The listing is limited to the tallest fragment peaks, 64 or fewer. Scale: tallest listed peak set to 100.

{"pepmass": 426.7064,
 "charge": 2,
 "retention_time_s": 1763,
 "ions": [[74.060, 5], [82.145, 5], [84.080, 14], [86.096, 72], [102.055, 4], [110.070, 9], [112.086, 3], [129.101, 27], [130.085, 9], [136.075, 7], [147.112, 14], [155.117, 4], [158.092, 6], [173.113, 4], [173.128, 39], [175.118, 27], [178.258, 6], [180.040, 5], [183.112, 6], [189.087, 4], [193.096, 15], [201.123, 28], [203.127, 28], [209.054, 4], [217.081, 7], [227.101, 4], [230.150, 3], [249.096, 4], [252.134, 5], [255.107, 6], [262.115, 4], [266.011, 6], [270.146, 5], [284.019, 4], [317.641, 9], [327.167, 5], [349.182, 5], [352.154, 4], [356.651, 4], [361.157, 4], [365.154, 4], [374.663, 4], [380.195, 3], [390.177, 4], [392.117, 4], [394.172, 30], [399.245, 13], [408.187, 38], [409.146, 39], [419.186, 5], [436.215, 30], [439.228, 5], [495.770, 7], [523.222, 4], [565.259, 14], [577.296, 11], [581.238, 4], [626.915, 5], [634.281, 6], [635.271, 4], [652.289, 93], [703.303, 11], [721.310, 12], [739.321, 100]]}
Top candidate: ISSESSSR (0.99)
Modified residues: none; Chemical formula: C32H57N11O16; Error: -0.3 ppm; Matched intensity: 55%; Bond coverage: 6 of 7; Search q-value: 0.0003; Order not fixed by the main ion series: none
Identified fragments: immonium L/I 86.10, immonium E 102.06, immonium R-NH3 112.09, y1-NH3+ 158.09, a2+ 173.13, y1+ 175.12, b2-H2O+ 183.11, internal-SE-CO 189.09, b2+ 201.12, internal-SE 217.08, b3-H2O+ 270.15, y6-H2O++ 317.64, y3+ 349.18, y7-H2O++ 361.16, y4-NH3+ 419.19, y4+ 436.22, y5+ 565.26, y6-H2O+ 634.28, y6+ 652.29, y7-H2O+ 721.31, y7+ 739.32

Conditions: Sample details: organism: Saccharomyces cerevisiae. The digesting enzyme was trypsin. Peptides were fragmented with HCD.